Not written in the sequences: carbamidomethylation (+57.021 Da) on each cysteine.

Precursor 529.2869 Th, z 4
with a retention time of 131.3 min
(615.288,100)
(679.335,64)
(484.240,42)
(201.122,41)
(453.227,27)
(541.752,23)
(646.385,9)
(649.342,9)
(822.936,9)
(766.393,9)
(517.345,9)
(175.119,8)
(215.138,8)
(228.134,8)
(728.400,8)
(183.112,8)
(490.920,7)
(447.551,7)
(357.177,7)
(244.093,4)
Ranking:
1) LNELLAYHTGQDLETIKR (90%)
Precursor error: +0.8 ppm; Backbone bonds with an ion: 8 of 17; From protein: ATP-dependent Clp protease proteolytic subunit (clpP, Q88KJ0); Residues: 166-183; Taxon: Pseudomonas putida
Interpreted peaks: 175.12: y1; 517.35: y4; 646.39: y5; 649.34: y11++; 766.39: y13++; 822.94: y14++; 228.13: b2; 357.18: b3; 453.23: b4-NH3

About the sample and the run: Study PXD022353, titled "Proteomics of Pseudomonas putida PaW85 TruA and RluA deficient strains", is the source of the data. The sample analysed here came from Pseudomonas putida KT2440. Sample details: strain: PaW85 (KT2440 isogenic); material: whole cells; genotype: truA deletion; medium: M9 glucose + casamino acids; time: mid-log phase. Proteins were cut into peptides with trypsin. Mass spectrometer: LTQ Orbitrap XL.